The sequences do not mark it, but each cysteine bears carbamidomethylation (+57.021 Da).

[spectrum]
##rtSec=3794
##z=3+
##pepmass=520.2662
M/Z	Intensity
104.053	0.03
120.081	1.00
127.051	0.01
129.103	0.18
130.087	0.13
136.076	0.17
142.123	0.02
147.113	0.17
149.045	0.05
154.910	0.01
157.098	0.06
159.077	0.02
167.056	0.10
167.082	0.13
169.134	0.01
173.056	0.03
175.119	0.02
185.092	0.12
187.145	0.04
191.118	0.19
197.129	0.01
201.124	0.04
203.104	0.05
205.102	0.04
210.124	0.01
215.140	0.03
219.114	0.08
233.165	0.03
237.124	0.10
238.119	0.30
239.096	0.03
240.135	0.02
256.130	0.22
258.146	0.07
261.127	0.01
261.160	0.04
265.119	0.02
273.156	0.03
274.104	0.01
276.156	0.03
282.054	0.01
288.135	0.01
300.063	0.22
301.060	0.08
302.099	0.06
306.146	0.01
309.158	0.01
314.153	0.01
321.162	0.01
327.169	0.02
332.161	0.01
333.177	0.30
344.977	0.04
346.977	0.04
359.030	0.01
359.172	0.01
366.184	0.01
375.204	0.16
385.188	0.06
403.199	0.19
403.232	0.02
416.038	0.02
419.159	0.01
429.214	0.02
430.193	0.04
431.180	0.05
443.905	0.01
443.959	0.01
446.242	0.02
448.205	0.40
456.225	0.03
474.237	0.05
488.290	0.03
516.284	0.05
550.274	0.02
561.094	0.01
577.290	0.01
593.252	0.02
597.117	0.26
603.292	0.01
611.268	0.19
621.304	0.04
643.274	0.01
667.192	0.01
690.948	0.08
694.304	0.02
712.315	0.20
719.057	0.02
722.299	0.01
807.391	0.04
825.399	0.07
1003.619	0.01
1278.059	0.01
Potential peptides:
1. FAPSAFILTYN(deam)GEK - very high, 99%
Precursor error: +3.4 ppm; Bonds covered: 11 of 13; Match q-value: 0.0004; Source protein: Protein-export membrane protein SecF (secF, A0AA87NSH6); Protein positions: 50-63; Observed mass: 1557.777 Da; Residues whose order the peaks leave open: F1-A2, P3-S4
Peak labels: 147.113 [y1], 276.156 [y2], 333.177 [y3], 448.205 [y4], 611.268 [y5], 712.315 [y6], 825.399 [y7], 219.114 [b2], 403.199 [b4], 474.237 [b5], 621.304 [b6], 129.103 [y1-18], 130.087 [y1-17], 258.146 [y2-18], 430.193 [y4-18], 431.180 [y4-17], 593.252 [y5-18], 694.304 [y6-18], 807.391 [y7-18], 385.188 [b4-18], 456.225 [b5-18], 603.292 [b6-18], 191.118 [a2], 375.204 [a4], 446.242 [a5], 157.098 [internal PS-28], 159.077 [internal SA], 167.082 [internal PS-18], 173.056 [internal N(deam)G], 185.092 [internal PS], 187.145 [internal LT-28], 197.129 [internal LT-18], 215.140 [internal LT], 233.165 [internal FI-28], 237.124 [internal TY-28], 238.119 [internal APS-18], 256.130 [internal APS], 261.160 [internal FI], 265.119 [internal TY], 288.135 [internal SAF-18], 302.099 [internal N(deam)GE], 306.146 [internal SAF], 327.169 [internal APSA], 516.284 [internal PSAFI], 120.081 [imm F], 136.076 [imm Y]

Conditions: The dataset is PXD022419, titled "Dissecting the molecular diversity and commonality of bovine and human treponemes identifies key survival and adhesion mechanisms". The digesting enzyme was trypsin. Measurements were performed with Q Exactive as the instrument.